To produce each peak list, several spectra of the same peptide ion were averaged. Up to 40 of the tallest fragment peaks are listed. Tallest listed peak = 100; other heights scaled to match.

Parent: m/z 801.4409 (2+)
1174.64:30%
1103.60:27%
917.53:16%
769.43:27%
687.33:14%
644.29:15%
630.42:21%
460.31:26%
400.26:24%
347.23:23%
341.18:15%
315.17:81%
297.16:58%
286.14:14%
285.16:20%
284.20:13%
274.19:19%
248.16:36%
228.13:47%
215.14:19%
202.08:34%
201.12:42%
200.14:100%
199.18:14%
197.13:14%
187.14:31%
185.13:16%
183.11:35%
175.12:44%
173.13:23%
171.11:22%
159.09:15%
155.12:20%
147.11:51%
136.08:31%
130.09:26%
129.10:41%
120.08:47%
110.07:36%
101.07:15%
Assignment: LSNIAGESAEGLLVTK
Reliability: 99%
Mods: none
Formula: C69H120N18O25
Theoretical neutral mass: 1600.8672 Da
Order not fixed by the main ion series: L1-S2, G6-E7, S8-E10, G11-L12
Peak assignments: 147.11: y1 | 248.16: y2 | 347.23: y3 | 460.31: y4 | 630.42: y6 | 917.53: y9 | 1103.60: y11 | 1174.64: y12 | 201.12: b2 | 315.17: b3 | 129.10: y1-H2O | 130.09: y1-NH3 | 183.11: b2-H2O | 297.16: b3-H2O | 173.13: a2 | 171.11: internal GL | 185.13: internal IA | 200.14: internal NI-CO | 202.08: internal SN | 228.13: internal NI | 284.20: internal GLL

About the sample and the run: Species of origin: Escherichia coli. Precursor fragmentation: HCD.